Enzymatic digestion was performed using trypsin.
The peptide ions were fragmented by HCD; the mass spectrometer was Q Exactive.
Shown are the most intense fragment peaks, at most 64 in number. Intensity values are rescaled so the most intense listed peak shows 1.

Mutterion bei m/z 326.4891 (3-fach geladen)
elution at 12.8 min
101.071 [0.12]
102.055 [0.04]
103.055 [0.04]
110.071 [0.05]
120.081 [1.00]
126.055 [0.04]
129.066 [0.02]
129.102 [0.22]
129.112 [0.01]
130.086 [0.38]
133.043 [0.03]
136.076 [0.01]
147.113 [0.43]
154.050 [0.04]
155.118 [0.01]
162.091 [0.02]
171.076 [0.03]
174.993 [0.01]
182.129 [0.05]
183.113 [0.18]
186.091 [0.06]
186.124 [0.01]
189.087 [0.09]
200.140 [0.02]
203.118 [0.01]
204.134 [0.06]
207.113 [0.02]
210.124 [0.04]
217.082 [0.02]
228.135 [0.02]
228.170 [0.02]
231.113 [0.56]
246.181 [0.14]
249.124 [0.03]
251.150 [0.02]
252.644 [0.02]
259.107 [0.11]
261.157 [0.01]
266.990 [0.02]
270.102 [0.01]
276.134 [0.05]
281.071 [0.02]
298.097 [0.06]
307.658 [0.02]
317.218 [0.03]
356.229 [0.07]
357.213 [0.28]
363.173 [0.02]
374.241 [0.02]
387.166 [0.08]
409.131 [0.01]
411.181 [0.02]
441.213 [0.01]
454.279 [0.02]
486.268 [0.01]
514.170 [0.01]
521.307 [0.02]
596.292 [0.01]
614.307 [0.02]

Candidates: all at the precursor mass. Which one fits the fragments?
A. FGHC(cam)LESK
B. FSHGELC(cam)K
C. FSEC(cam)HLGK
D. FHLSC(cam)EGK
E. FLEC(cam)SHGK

C. Compare the matched b and y ions: 1 for A, 1 for B, 6 for C, 2 for D and 3 for E.

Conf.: 99%
Peak assignments: 147.113 [y1] | 204.134 [y2] | 317.218 [y3] | 454.279 [y4] | 614.307 [y5] | 307.658 [y5++] | 129.102 [y1-H2O] | 130.086 [y1-NH3] | 186.124 [y2-H2O] | 363.173 [y6-H2O++] | 207.113 [a2] | 189.087 [int. SE-CO] | 217.082 [int. SE] | 251.150 [int. HL] | 270.102 [int. C(cam)H-CO] | 298.097 [int. C(cam)H] | 411.181 [int. C(cam)HL] | 514.170 [int. SEC(cam)H] | 102.055 [immonium E] | 110.071 [immonium H] | 120.081 [immonium F] | 133.043 [immonium C(cam)]